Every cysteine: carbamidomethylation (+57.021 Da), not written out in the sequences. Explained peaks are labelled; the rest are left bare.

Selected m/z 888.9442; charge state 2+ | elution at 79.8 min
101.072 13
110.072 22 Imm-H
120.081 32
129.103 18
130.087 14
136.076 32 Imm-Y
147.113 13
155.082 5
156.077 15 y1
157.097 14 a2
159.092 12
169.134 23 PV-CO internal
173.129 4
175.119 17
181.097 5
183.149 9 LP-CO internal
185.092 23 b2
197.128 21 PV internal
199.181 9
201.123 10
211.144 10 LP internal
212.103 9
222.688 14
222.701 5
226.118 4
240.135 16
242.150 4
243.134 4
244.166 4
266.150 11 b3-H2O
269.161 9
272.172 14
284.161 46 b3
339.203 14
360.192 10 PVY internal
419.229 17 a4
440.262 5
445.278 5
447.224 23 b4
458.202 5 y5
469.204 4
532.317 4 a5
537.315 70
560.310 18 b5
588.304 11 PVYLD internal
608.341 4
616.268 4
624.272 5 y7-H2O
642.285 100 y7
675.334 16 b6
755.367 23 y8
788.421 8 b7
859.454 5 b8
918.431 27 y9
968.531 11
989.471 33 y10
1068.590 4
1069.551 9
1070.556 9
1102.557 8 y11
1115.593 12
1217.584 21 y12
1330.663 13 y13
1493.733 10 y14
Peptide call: SPVYLDLAYLPSGSSAH (very strong)
Mods: none
Calculated mass: 1775.8730 Da
Cleavages seen: 11 of 16
Precursor neutral mass: 1775.874 Da
Order not fixed by the main ion series: S1-P2, P11-S12, G13-A16

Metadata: The specimen is from Homo sapiens. Recorded for this sample: material: kidney tissue; method: LC-MS/MS, Q Exactive HF. Fragment ions were generated by HCD.